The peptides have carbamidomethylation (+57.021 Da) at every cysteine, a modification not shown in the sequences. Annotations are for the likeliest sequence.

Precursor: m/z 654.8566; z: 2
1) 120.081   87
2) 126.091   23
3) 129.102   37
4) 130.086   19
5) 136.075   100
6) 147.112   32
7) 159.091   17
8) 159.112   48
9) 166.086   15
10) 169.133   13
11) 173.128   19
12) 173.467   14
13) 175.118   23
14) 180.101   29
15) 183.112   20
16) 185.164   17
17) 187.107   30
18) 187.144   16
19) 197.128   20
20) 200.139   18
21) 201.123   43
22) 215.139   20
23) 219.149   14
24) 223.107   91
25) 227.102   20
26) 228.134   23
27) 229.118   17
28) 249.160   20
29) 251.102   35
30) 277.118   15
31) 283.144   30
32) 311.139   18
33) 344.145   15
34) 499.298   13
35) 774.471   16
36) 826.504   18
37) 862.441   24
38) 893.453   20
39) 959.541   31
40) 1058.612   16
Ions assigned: 129.102 = y1-H2O; 130.086 = y1-NH3; 136.075 = immonium Y; 147.112 = y1; 223.107 = a2; 251.102 = b2; 959.541 = y8; 1058.612 = y9
Potential peptides:
1. SYVSEQLELLK (90%)
Elemental formula: C59H97N13O20; Error: +1.0 ppm; Backbone bonds with an ion: 3 of 10; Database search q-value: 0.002; Stretches of unproven order: S1-Y2, S4-L10

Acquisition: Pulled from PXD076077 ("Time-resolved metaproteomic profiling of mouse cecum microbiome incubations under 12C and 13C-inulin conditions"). The digest was prepared with trypsin. Tandem mass spectra were obtained on Orbitrap Fusion by means of HCD fragmentation.